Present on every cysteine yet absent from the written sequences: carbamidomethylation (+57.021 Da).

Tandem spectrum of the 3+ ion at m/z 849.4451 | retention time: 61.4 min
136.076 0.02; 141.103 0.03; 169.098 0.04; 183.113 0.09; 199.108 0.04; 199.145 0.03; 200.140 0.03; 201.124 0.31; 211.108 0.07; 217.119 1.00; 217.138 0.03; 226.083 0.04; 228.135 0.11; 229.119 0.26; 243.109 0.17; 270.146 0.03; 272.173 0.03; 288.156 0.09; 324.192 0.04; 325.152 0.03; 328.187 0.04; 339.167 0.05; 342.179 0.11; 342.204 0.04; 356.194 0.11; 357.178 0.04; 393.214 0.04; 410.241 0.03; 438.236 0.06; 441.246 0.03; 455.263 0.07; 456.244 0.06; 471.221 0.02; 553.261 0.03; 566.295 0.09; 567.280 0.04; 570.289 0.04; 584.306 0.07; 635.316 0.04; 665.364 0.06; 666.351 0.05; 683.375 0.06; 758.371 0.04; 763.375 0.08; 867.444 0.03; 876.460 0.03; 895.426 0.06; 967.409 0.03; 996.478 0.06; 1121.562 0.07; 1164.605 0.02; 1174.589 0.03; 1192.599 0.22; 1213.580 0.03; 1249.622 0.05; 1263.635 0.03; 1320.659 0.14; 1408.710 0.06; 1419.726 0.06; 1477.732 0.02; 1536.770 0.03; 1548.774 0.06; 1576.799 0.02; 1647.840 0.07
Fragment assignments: int(AP-CO) (141.103), int(AP) (169.098), y2-H2O (199.108), int(VV) (199.145), int(IN-CO) (200.140), a2 (201.124), b2-H2O (211.108), y2 (217.119), int(IN) (228.135), b2 (229.119), int(NQ) (243.109), y3-H2O (270.146), y3 (288.156), b3-H2O (324.192), int(VVE) (328.187), int(NQV) (342.179), b3 (342.204), int(INQ) (356.194), int(EVGA) (357.178), b4-H2O (438.236), int(NQVV) (441.246), int(VINQ) (455.263), b4 (456.244), b5-H2O (566.295), b5-NH3 (567.280), b5 (584.306), b6-H2O (665.364), b6-NH3 (666.351), b6 (683.375), y14 (1408.710), y16 (1536.770)
Sequence: EVINQVVEVGAPVTHKGDESGLAPT (confidence 0.90)
Modifications: none
Molecular formula: C110H180N30O39
Error: +4.3 ppm
Bond coverage: 9 of 24
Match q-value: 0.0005
Precursor neutral mass: 2545.313 Da
Termini: one end was not made by the enzyme
Stretches of unproven order: E1-V2, V7-V9, G10-A11, P12-L22, P24-T25

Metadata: Proteolysis was carried out with trypsin. Spectra were recorded on Orbitrap Fusion Lumos using HCD fragmentation.